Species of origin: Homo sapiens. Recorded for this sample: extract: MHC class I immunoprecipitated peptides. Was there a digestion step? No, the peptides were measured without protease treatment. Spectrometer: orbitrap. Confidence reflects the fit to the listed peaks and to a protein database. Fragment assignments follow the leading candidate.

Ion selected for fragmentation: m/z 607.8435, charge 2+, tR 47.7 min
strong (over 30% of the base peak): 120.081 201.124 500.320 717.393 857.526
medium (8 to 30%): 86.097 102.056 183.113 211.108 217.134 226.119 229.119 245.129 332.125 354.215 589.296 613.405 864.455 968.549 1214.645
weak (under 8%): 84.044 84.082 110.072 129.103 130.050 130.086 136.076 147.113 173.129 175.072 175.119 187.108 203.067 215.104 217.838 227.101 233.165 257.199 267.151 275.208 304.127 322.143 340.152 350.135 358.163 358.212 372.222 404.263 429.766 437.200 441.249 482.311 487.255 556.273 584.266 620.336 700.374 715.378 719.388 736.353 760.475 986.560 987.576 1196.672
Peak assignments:
147.113,y1 +K
275.208,y2 +K
500.320,y4 +PQ
613.405,y5 +I
760.475,y6 +F
857.526,y7 +P
986.560,y8 +E
229.119,b2 +EV
358.163,b3 +E
129.103,y1-18
130.086,y1-17
257.199,y2-18
482.311,y4-18
372.222,y6-17^2
968.549,y8-18
211.108,b2-18
340.152,b3-18
437.200,b4-18
584.266,b5-18
102.056,a1
201.124,a2
217.134,internal PF-28
226.119,internal PQ
227.101,internal EP
245.129,internal PF
354.215,internal PQK
358.212,internal PFI
487.255,internal EPFI
84.044,imm(E-18)
84.082,imm(K-17)
86.097,imm(L/I)
120.081,imm(F)
Ranking:
1. EVEPFIPQKK [near certain]
Formula: C57H91N13O16 | Monoisotopic mass: 1213.6707 Da | Precursor mass error: +1.5 ppm | Backbone bonds with an ion: 7 of 9 | Measured neutral mass: 1213.672 Da